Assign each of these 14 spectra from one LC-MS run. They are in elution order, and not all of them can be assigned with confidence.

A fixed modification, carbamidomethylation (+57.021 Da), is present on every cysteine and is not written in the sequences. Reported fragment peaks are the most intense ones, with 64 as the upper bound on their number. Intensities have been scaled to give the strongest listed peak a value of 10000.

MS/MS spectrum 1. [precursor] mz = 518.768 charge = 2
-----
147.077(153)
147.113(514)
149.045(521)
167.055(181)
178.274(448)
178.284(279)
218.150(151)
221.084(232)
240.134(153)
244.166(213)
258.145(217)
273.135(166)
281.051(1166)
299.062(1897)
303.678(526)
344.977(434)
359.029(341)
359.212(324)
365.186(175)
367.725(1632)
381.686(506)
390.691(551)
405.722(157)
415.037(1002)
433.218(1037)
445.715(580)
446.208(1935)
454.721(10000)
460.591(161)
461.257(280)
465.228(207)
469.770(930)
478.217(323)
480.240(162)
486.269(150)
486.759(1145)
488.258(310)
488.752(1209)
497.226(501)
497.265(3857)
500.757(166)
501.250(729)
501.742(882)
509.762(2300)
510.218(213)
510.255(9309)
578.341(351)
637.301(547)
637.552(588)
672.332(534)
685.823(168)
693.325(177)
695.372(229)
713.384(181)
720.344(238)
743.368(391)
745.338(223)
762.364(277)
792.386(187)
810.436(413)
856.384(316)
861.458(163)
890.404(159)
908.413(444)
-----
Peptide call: (carb)-GSDRFRQK
Posterior probability: 0.50
Matched peaks:
510.255: parent-NH3^2
509.762: parent-H2O^2
367.725: y(5)^2
445.715: b(7)^2
147.113: y(1)
381.686: b(6)^2
578.341: y(4)
359.212: y(5)-NH3^2
762.364: b(6)
745.338: b(6)-NH3
258.145: y(2)-NH3

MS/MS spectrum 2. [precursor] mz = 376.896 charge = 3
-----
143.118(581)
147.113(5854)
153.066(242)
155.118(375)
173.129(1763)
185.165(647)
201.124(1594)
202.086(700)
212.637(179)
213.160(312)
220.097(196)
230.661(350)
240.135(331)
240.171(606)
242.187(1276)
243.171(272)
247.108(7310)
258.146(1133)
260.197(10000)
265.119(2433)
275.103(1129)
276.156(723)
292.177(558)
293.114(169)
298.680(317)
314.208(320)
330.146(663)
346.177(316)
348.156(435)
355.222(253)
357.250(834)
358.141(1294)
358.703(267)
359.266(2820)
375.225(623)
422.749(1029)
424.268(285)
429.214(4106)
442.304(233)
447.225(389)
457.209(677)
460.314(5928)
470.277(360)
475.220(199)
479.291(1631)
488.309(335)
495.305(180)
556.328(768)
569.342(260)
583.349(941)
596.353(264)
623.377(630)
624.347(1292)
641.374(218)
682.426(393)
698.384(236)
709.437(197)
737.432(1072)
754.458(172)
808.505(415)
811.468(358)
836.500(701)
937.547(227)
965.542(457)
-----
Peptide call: (carb)-KLRAELVEK
Posterior probability: 0.90
Matched peaks:
147.113: y(1)
479.291: y(8)^2
624.347: b(5)-NH3
258.146: y(2)-H2O
737.432: b(6)-NH3
422.749: y(7)^2
276.156: y(2)
836.500: b(7)-NH3
375.225: y(3)
965.542: b(8)-NH3
488.309: y(4)
424.268: b(3)-NH3
641.374: b(5)
495.305: b(4)-NH3
212.637: b(3)-NH3^2
754.458: b(6)

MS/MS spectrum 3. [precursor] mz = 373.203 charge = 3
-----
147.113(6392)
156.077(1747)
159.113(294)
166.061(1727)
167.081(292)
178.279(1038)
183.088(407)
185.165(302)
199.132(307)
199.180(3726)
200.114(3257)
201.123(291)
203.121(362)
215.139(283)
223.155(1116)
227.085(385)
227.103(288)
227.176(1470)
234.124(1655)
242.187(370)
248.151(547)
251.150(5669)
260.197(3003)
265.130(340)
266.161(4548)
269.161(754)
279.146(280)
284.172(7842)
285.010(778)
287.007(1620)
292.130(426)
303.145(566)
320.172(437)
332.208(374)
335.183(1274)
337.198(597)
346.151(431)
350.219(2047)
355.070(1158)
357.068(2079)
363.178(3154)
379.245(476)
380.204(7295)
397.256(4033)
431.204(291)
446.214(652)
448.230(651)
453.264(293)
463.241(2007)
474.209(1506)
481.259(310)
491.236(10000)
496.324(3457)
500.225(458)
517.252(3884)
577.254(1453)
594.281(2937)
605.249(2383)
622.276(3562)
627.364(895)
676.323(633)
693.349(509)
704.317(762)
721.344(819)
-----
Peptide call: (carb)-RYQMVIHK
Posterior probability: 0.85
Matched peaks:
491.236: b(3)
284.172: y(2)
147.113: y(1)
251.150: int IH
266.161: y(2)-H2O
397.256: y(3)
622.276: b(4)
496.324: y(4)
200.114: b(1)
363.178: b(2)
594.281: a(4)
605.249: b(4)-NH3
350.219: int VIH
463.241: a(3)
474.209: b(3)-NH3
335.183: a(2)
223.155: int IH-CO
627.364: y(5)
721.344: b(5)
704.317: b(5)-NH3
693.349: a(5)
379.245: y(3)-H2O
346.151: b(2)-NH3
292.130: int YQ
481.259: int MVIH
199.132: y(3)^2

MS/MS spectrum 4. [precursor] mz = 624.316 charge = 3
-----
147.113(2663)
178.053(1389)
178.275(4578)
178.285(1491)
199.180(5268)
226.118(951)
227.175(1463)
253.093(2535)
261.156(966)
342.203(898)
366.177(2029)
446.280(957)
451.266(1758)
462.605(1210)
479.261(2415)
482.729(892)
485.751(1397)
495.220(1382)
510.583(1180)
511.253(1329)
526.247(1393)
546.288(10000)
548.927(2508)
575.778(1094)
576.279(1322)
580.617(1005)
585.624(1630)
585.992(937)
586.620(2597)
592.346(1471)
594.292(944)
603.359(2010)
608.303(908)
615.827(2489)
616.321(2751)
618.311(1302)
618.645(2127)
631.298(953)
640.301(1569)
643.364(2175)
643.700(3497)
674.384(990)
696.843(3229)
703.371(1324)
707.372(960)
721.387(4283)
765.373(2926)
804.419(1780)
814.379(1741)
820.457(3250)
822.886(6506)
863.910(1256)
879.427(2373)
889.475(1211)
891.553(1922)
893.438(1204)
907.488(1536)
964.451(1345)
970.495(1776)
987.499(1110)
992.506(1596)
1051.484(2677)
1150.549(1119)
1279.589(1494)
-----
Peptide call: not identified

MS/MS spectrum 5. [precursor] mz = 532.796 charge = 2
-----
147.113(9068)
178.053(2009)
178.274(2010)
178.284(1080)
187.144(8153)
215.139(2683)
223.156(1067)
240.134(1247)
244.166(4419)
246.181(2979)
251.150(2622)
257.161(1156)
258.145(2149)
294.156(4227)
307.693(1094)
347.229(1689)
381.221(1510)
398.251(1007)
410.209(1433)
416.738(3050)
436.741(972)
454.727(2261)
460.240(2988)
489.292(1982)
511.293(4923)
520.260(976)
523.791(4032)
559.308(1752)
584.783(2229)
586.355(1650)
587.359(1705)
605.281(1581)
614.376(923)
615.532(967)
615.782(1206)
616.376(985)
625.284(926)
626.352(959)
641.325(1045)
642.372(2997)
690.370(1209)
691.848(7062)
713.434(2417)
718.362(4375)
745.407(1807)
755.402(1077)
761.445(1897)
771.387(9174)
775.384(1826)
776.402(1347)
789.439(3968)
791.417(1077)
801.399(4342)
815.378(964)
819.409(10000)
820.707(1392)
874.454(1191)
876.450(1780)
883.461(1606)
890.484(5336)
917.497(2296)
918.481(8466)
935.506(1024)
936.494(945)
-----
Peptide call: (carb)-GANRYLTVK
Posterior probability: 0.45
Matched peaks:
819.409: b(7)
147.113: y(1)
918.481: b(8)
890.484: a(8)
718.362: b(6)
801.399: b(7)-H2O
523.791: parent-H2O^2
246.181: y(2)
347.229: y(3)
605.281: b(5)
410.209: b(7)^2
690.370: a(6)
791.417: a(7)

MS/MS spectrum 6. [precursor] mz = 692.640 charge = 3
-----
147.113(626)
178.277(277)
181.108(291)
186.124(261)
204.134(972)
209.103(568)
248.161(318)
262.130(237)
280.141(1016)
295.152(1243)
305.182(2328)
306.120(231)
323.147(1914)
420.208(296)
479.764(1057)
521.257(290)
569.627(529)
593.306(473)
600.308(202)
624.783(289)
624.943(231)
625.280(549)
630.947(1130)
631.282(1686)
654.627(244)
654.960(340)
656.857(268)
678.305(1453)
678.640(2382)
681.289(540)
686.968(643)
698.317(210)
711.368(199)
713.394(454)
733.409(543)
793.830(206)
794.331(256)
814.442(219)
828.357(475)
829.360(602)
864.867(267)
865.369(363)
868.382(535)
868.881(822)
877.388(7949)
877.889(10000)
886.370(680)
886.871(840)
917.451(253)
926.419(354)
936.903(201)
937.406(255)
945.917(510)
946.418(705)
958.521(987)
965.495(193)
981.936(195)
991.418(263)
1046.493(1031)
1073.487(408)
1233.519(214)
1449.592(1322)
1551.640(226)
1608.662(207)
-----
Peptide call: (carb)-AAHPNMRTYYFCTDTGK
Posterior probability: 0.85
Matched peaks:
877.889: y(14)^2+i
877.388: y(14)^2
305.182: y(3)
323.147: b(3)
631.282: y(15)^3+i
295.152: a(3)
630.947: y(15)^3
204.134: y(2)
886.871: b(14)^2+i
868.881: y(14)-NH3^2
946.418: y(15)^2+i
886.370: b(14)^2
686.968: parent-NH3^3
147.113: y(1)
681.289: y(6)
868.382: y(14)-H2O^2
945.917: y(15)^2
828.357: y(7)
654.960: y(16)^3+i
420.208: y(4)
521.257: y(5)
624.783: b(10)^2
991.418: y(8)
186.124: y(2)-H2O
937.406: y(15)-NH3^2
654.627: y(16)^3
698.317: b(11)^2

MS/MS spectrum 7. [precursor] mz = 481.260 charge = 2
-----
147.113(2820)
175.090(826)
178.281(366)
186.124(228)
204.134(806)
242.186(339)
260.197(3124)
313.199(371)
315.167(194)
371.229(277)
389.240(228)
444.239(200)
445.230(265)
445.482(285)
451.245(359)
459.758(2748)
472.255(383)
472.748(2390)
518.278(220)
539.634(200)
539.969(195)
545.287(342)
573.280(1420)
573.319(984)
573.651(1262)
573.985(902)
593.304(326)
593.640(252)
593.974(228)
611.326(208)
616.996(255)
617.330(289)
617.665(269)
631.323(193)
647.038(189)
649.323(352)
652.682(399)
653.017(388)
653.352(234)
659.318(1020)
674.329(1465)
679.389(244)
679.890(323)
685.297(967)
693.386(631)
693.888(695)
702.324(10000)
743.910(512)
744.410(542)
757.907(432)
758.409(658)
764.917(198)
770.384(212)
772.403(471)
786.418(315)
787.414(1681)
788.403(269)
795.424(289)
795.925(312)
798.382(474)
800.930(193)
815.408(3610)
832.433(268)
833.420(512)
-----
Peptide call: (carb)-LRMEELK
Posterior probability: 0.90
Matched peaks:
702.324: b(5)
815.408: b(6)
260.197: y(2)
147.113: y(1)
472.748: parent-NH3^2
787.414: y(6)-H2O
674.329: a(5)
573.280: b(4)
685.297: b(5)-NH3
798.382: b(6)-NH3
472.255: parent-H2O^2
313.199: b(2)
649.323: y(5)
545.287: a(4)
242.186: y(2)-H2O
371.229: y(3)-H2O
788.403: y(6)-NH3
389.240: y(3)
518.278: y(4)
444.239: b(3)

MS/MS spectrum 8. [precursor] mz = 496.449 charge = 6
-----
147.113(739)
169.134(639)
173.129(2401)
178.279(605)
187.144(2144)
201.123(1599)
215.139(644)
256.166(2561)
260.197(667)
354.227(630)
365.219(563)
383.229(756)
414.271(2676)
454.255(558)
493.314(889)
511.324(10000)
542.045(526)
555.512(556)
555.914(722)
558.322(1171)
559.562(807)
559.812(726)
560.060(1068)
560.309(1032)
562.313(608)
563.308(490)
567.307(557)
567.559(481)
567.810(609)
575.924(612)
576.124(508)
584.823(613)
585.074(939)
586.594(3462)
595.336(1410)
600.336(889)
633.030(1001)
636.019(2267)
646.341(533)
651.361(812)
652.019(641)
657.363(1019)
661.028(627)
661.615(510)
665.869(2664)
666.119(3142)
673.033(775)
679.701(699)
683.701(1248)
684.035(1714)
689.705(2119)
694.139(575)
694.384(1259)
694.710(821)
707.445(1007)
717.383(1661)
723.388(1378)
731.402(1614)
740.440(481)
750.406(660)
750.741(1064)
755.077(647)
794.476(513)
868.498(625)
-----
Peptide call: VTLTR(me)GGLQQPPHLPAGPHAHSPVPPGIK
Posterior probability: 0.30
Matched peaks:
511.324: y(5)
414.271: y(4)
256.166: y(5)^2
173.129: a(2)
636.019: y(19)^3
731.402: y(15)^2
201.123: b(2)
707.445: y(7)
147.113: y(1)
260.197: y(2)
354.227: y(7)^2
365.219: int PPGI
794.476: y(8)

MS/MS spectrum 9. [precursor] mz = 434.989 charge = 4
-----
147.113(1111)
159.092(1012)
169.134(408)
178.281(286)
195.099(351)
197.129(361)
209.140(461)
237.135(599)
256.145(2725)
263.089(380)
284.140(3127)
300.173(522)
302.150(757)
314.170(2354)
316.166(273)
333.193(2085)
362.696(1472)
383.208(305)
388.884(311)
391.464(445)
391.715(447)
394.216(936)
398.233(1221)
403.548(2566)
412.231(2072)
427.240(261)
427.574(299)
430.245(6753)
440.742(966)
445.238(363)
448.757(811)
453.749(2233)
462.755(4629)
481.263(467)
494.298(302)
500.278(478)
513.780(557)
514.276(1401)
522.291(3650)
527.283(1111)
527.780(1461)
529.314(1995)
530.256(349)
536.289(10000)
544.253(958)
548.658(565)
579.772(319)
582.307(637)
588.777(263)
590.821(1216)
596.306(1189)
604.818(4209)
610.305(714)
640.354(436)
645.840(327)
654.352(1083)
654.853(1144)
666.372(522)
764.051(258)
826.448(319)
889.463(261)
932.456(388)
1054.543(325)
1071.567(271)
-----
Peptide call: (carb)-RRAAEPVTFHVPWK
Posterior probability: 0.40
Matched peaks:
536.289: b(9)^2
430.245: y(3)
462.755: b(8)^2
604.818: b(10)^2
284.140: int PW
256.145: int PW-CO
403.548: b(10)^3
314.170: b(5)^2
453.749: b(8)-H2O^2
333.193: y(2)
412.231: b(7)^2
529.314: y(4)
362.696: b(6)^2
527.780: b(9)-NH3^2
596.306: b(10)-NH3^2
654.853: b(11)^2+i
147.113: y(1)
527.283: b(9)-H2O^2
654.352: b(11)^2
159.092: immonium W
610.305: b(5)-NH3
582.307: int PVTFH
237.135: int HV
666.372: y(5)
481.263: b(4)-NH3
209.140: int HV-CO
169.134: int PV-CO
197.129: int PV
645.840: b(11)-NH3^2
1054.543: b(9)-NH3
383.208: int VPW
316.166: y(2)-NH3
1071.567: b(9)

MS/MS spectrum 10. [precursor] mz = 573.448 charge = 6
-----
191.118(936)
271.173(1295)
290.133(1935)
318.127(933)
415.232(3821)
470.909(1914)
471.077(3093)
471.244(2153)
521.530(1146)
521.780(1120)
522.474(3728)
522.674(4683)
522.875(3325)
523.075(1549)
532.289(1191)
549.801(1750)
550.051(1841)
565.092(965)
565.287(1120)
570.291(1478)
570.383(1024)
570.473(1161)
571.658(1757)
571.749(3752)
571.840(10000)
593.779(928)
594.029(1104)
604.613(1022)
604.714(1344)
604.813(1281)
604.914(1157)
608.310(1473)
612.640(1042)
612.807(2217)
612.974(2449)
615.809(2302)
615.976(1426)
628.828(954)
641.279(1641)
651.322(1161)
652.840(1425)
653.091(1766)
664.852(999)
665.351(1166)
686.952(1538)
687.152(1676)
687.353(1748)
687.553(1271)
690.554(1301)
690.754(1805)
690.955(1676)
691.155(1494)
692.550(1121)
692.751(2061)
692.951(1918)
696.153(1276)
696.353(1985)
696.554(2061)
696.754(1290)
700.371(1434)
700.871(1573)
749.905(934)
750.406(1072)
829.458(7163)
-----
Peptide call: DEIRHWILPQDYDHAQAEARHLVYESDK via the M+1 peak
Posterior probability: 0.45
Matched peaks:
641.279: y(5)
570.291: parent-H2O^6
532.289: b(8)^2
651.322: b(5)
565.287: y(9)-NH3^2

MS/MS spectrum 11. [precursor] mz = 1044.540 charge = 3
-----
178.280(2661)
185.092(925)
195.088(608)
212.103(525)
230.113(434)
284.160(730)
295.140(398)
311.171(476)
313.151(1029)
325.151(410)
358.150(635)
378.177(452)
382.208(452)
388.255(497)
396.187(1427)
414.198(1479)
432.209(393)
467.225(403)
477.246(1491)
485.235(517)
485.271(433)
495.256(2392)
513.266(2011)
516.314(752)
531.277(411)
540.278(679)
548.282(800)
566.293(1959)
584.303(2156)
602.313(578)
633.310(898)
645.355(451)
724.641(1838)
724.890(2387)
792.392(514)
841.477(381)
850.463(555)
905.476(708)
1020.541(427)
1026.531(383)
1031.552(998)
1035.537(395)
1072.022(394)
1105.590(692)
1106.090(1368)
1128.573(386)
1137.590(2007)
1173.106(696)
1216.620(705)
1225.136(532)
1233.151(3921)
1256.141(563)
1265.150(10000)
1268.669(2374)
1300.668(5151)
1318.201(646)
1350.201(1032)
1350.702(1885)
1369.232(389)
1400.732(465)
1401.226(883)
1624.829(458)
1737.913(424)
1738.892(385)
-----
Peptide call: AGTTTVAPSAPDISANSRSLSQILM(ox)EQLQK via the M+1 peak
Posterior probability: 0.90
Matched peaks:
1265.150: y(23)^2
1300.668: y(24)^2
1233.151: y(23)-CH4SO^2
1268.669: y(24)-CH4SO^2
584.303: b(7)-H2O
513.266: b(6)-H2O
1137.590: y(20)^2
1350.702: y(25)^2+i
414.198: b(5)-H2O
1106.090: y(20)-CH4SO^2+i
1350.201: y(25)^2
313.151: b(4)-H2O
1031.552: y(18)^2
185.092: int PS
1401.226: y(26)^2+i
516.314: y(4)
905.476: y(7)
1216.620: y(22)^2
1173.106: y(21)^2
1105.590: y(20)-CH4SO^2
1318.201: y(25)-CH4SO^2
602.313: b(7)
1256.141: y(23)-H2O^2
212.103: b(3)-H2O
792.392: y(6)
388.255: y(3)
1400.732: y(26)^2
645.355: y(5)
230.113: b(3)
531.277: b(6)
432.209: b(5)
841.477: y(7)-CH4SO

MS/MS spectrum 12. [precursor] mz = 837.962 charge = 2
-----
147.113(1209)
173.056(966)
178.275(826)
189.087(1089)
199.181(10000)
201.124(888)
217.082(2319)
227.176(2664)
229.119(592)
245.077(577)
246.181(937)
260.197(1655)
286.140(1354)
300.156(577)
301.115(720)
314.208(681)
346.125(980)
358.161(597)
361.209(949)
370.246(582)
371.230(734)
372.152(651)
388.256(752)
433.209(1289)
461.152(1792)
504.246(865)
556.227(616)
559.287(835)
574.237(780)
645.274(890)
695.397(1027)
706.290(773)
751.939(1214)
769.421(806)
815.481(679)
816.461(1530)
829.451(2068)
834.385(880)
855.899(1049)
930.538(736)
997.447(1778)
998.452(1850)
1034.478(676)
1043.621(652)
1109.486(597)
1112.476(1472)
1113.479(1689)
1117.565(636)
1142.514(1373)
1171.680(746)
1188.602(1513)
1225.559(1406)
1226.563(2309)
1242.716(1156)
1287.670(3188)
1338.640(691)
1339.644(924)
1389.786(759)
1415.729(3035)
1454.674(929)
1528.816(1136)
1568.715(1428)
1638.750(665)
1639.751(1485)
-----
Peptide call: (carb)-EIFAQLSREAVQIK
Posterior probability: 0.90
Matched peaks:
1287.670: b(11)
1415.729: b(12)
829.451: parent-NH3^2
260.197: y(2)
1188.602: b(10)
286.140: b(2)
433.209: b(3)
751.939: y(13)^2
147.113: y(1)
1242.716: y(11)
1528.816: b(13)
695.397: y(12)^2
173.056: b(1)
504.246: b(4)
559.287: b(9)^2
1389.786: y(12)
388.256: y(3)
1171.680: y(10)
930.538: y(8)
371.230: y(3)-NH3
1043.621: y(9)
1117.565: b(9)
370.246: y(3)-H2O
300.156: int EAV

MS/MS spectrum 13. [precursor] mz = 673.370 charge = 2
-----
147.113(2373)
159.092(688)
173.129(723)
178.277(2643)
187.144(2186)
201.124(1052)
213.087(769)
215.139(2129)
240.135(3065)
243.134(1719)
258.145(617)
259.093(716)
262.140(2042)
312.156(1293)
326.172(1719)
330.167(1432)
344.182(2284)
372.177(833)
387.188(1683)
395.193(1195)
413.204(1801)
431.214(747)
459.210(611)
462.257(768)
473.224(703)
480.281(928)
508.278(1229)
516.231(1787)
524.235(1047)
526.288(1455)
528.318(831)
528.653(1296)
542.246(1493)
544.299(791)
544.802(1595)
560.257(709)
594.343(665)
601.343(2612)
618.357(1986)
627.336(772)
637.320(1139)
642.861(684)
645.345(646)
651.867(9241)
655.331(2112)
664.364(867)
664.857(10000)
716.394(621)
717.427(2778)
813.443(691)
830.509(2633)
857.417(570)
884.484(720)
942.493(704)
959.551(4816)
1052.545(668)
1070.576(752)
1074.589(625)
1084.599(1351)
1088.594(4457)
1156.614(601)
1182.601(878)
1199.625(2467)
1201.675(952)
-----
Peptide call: (carb)-TLEEIVRSLDK
Posterior probability: 0.85
Matched peaks:
664.857: parent-NH3^2
959.551: y(8)
1088.594: y(9)
240.135: b(2)-H2O
717.427: y(6)
830.509: y(7)
601.343: y(10)^2
1199.625: b(10)
147.113: y(1)
215.139: int LE-CO
262.140: y(2)
618.357: y(5)
516.231: b(4)
243.134: int LE
387.188: b(3)
544.802: y(9)^2
1084.599: b(9)
201.124: int SL
1201.675: y(10)
480.281: y(8)^2
1182.601: b(10)-NH3
664.364: parent-H2O^2
372.177: int LEE
462.257: y(4)
1070.576: y(9)-H2O
173.129: int SL-CO
884.484: b(7)
259.093: int EE
258.145: b(2)

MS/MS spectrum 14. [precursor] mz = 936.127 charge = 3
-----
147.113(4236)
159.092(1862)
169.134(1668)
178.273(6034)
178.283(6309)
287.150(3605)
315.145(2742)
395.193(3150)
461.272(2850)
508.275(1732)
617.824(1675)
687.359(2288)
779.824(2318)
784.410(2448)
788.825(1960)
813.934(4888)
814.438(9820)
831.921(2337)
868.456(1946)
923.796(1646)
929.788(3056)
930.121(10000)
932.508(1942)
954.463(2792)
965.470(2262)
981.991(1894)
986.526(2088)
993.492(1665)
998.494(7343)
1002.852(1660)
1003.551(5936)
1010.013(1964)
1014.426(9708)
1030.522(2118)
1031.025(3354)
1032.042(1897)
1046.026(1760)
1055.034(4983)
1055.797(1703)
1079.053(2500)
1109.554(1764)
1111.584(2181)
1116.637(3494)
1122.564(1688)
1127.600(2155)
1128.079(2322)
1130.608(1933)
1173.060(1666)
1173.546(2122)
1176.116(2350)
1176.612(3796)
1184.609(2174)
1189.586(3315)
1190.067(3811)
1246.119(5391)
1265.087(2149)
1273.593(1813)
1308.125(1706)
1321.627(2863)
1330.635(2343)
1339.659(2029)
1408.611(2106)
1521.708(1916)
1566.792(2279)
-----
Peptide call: QWLNMDEREMENIIATVRDSNLK via the M+1 peak
Posterior probability: 0.90
Matched peaks:
930.121: parent-NH3^3
814.438: y(7)-NH3
1003.551: y(9)
1246.119: y(21)^2
147.113: y(1)
287.150: a(2)
1116.637: y(10)
1189.586: y(20)^2
929.788: parent-H2O^3
1321.627: b(22)-NH3^2
461.272: y(4)
315.145: b(2)
1330.635: y(22)-NH3^2
779.824: b(12)-H2O^2
1265.087: b(21)-NH3^2
986.526: y(9)-NH3
788.825: b(12)^2
932.508: y(8)
159.092: immonium W
1273.593: b(21)^2
1173.060: b(19)^2

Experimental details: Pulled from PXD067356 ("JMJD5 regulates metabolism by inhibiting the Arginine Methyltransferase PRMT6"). Species in the dataset: Homo sapiens and Mus musculus. Conditions of this sample: genotype: JMJD5 catalytically dead mutant. The proteins underwent trypsin digestion. Run on Orbitrap Fusion Lumos, fragmented with HCD.